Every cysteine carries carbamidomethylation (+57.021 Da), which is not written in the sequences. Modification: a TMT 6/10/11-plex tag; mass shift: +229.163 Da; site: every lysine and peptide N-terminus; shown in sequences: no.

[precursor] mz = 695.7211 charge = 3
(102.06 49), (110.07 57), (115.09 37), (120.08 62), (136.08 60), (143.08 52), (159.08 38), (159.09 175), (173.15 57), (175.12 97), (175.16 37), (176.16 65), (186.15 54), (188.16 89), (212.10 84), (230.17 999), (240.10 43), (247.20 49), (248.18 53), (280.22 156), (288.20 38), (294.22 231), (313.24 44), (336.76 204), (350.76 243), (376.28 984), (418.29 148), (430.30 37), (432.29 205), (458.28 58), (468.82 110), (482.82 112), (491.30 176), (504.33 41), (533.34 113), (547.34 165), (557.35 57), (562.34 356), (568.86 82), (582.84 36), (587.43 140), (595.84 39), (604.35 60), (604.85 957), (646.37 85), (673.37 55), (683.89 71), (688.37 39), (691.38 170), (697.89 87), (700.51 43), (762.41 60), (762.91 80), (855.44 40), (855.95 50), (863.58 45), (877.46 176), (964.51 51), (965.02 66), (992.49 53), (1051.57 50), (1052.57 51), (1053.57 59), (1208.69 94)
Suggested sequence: KLYTEDWEADK
Assignment confidence: 99%
Also possible: nothing close
Mods: only the fixed ones | Elemental formula: C87[13C]12H152N17[15N]3O28 | Share of listed intensity explained: 70% | Backbone bonds with an ion: 10 of 10 | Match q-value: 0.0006 | Residues whose order the peaks leave open: none
Interpreted peaks: 102.06 -> imm(E); 136.08 -> imm(Y); 159.09 -> imm(W); 230.17 -> tag ion; 294.22 -> b1^2; 350.76 -> b2^2; 376.28 -> y1; 432.29 -> b3^2; 482.82 -> b4^2; 491.30 -> y2; 547.34 -> b5^2; 562.34 -> y3; 587.43 -> b1; 595.84 -> b6-18^2; 604.85 -> b6^2; 673.37 -> y4-18; 691.38 -> y4; 697.89 -> b7^2; 700.51 -> b2; 762.41 -> b8^2; 762.91 -> b8^2 iso1; 855.44 -> b10^2; 855.95 -> b10^2 iso1; 863.58 -> b3; 877.46 -> y5; 992.49 -> y6; 1208.69 -> b6

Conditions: This sample is of Mus musculus origin. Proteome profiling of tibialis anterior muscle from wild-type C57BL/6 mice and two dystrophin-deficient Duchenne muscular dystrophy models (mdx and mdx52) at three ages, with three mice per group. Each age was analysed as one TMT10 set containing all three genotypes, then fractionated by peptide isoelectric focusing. Sample conditions: strain: C57BL/6 background; material: tibialis anterior muscle; health: mixed: healthy and Duchenne muscular dystrophy models; multiplexed genotypes: wild type, mdx, mdx52 (3 mice each); fraction: IEF fraction 24. Digestion: trypsin. Run on Q Exactive, fragmented with HCD.